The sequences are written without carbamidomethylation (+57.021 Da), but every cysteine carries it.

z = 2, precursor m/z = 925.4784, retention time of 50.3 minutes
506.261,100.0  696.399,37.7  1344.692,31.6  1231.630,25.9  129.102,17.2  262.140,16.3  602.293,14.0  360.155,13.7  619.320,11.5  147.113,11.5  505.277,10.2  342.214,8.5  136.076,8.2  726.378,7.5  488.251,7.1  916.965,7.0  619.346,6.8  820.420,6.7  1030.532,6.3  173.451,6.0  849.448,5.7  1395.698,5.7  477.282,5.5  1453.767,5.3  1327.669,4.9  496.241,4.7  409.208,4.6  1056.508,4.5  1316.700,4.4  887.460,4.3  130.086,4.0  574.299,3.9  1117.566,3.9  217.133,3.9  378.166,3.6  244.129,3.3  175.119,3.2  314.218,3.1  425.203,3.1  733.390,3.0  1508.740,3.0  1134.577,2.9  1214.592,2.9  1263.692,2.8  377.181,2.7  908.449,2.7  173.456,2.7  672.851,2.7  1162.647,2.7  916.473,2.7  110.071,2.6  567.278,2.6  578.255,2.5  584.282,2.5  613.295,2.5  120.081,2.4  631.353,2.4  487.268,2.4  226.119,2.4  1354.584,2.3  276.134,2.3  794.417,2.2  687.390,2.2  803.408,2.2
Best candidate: KGGVYNPSNLSNIPFDK
Chance of being right: 99%
Mods: none; Chemical formula: C83H128N22O26; Explained intensity: 68%; Cleavages seen: 12 of 16; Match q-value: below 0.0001; Protein match: Glycosyltransferase / methyltransferase (SMUL_3185, A0AA86ARF1); Taxon: Sulfurospirillum multivorans; Precursor neutral mass: 1848.942 Da
Identified fragments: y4 at 506.261, b13 at 1344.692, y1-H2O at 129.102, y2 at 262.140, b6-NH3 at 602.293, internal-PFD at 360.155, b6 at 619.320, y1 at 147.113, b5 at 505.277, b4 at 342.214, immonium Y at 136.076, b5-NH3 at 488.251, parent-NH3++ at 916.965, y5 at 619.346, y7 at 820.420, b10 at 1030.532, a5 at 477.282, b13-NH3 at 1327.669, y3 at 409.208, a13 at 1316.700, y1-NH3 at 130.086, b11 at 1117.566, y2-H2O at 244.129, a4 at 314.218, y6 at 733.390, y13 at 1508.740, y10 at 1134.577, b12-NH3 at 1214.592, internal-VYN at 377.181, b13++ at 672.851, parent-H2O++ at 916.473, internal-PSNLSN at 613.295, immonium F at 120.081, b5-H2O at 487.268, b3-NH3 at 226.119, b8 at 803.408

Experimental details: The study covers Sulfurospirillum multivorans and Sulfurospirillum cavolei NBRC 109482. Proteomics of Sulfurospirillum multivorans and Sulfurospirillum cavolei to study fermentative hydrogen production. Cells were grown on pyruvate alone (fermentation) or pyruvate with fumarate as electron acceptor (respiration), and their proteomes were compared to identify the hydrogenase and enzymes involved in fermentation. Sample conditions: material: cells; extract: crude extract, short SDS gel cleanup. Proteins were digested with trypsin. Recorded with HCD fragmentation (instrument: Orbitrap Fusion).